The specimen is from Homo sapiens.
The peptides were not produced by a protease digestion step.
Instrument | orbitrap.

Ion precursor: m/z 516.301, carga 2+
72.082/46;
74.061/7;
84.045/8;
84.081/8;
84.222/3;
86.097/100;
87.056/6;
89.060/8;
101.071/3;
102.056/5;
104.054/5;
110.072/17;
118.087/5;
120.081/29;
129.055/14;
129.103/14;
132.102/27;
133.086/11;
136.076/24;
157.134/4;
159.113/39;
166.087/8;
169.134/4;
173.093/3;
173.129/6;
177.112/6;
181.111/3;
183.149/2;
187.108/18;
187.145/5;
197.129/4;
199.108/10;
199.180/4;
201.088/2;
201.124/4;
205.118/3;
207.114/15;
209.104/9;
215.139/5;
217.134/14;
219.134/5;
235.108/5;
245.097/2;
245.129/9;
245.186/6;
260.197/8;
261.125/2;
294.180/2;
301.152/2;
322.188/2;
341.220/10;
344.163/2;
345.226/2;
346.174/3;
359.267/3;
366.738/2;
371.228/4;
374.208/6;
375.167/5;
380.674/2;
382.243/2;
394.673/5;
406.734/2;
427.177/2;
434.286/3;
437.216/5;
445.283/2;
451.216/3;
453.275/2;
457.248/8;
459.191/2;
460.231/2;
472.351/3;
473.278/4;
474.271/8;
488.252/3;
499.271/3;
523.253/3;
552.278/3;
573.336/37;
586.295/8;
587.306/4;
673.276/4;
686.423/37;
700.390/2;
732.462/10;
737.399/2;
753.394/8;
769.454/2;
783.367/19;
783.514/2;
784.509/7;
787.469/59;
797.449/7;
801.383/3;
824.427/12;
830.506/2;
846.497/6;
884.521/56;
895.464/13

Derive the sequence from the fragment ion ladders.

Precursor neutral mass is 1030.587 Da (m/z 516.301, charge state 2+).

y series, C-terminal residue first, counted from water plus a proton (19.018):
y1 132.102: +113.084 = L/I
y3 345.226: +213.124 = a gap, perhaps G + R, or N + V
y4 474.271: +129.045 = E
y5 573.336: +99.065 = V
y6 686.423: +113.087 = L/I
y7 787.469: +101.046 = T
y8 884.521: +97.052 = P
Interval from the last y ion to the full peptide (MH+): 147.07 = F

The b ladder begins at 1.007 (a proton) and is read from the N-terminus:
b2 245.129: +244.122 = a gap, perhaps F + P, or L/I + M
b3 346.174: +101.045 = T

Reading, N- to C-terminus: FPTLVE(213.124 Da)L (unresolved stretches are given as masses). L = Leu or Ile.

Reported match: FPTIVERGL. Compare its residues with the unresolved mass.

213.124 Da is RG, whose residues add up to 213.123.
Whole peptide: calculated 1030.581 Da, measured 1030.587.

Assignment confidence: 99%
Ions assigned:
* 132.10 = y1
* 345.23 = y3
* 474.27 = y4
* 573.34 = y5
* 686.42 = y6
* 787.47 = y7
* 884.52 = y8
* 245.13 = b2
* 346.17 = b3
* 769.45 = y7-H2O
* 217.13 = a2
* 187.15 = TI-CO internal
* 197.13 = TI-H2O internal
* 199.11 = PT internal
* 215.14 = TI internal
* 72.08 = immonium V
* 74.06 = immonium T
* 84.05 = immonium E-H2O
* 86.10 = immonium L/I
* 102.06 = immonium E
* 120.08 = immonium F
Further peaks fit a co-eluting peptide: M[Oxidation]PVLEQSVL (2+), giving b2 245.10, b3 344.16, b4 457.25, b5 586.30, b7 801.38